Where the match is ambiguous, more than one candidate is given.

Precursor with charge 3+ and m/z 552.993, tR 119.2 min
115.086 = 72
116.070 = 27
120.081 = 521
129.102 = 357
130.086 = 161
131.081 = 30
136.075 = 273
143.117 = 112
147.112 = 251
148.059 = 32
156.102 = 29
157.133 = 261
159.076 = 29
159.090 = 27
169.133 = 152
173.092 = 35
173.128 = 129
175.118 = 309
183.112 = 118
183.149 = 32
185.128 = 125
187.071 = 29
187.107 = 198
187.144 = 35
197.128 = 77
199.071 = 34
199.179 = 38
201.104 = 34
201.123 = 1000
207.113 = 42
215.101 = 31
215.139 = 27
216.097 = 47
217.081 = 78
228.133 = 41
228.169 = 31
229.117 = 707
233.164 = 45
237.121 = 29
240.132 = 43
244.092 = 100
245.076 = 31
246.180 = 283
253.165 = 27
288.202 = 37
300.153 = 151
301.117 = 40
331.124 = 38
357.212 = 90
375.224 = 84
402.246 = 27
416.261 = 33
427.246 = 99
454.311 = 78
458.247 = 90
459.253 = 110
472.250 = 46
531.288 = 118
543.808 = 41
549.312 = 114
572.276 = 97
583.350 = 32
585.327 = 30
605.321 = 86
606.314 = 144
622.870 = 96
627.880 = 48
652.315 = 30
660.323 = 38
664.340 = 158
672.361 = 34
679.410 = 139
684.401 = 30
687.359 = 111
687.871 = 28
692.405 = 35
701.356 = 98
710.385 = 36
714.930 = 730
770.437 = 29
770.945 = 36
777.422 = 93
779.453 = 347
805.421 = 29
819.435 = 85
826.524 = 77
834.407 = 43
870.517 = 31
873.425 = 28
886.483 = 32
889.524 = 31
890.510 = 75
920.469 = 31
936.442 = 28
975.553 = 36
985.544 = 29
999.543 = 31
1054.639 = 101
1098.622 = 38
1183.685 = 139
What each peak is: 120.081 Imm-F, 129.102 y1-H2O, 130.086 y1-NH3, 147.112 y1, 157.133 AI-CO internal, 185.128 AI internal, 201.123 a2, 217.081 DE-CO internal, 228.169 y2-H2O, 229.117 b2, 245.076 DE internal, 246.180 y2, 300.153 b3, 357.212 y3-H2O, 375.224 y3, 454.311 AIIR internal, 585.327 y5-H2O, 622.870 y10(2+), 679.410 y11(2+), 714.930 y12(2+), 770.437 y13-H2O(2+), 770.945 y13-NH3(2+), 779.453 y13(2+), 975.553 y8, 1054.639 b9
Leading candidate: VEAIIRPFKLDEVK
Est. probability: 99%
Modified residues: none
Molecular formula: C77H129N19O21
Calculated monoisotopic mass: 1655.9610 Da
Explained intensity: 54%
Backbone bonds with an ion: 9 of 13
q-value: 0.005
Order not fixed by the main ion series: I5-R6, P7-K9, L10-D11

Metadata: Source organism: Phormidium sp. OSCR. Digestion enzyme: trypsin. The instrument in this experiment was Q Exactive; ions were fragmented by HCD.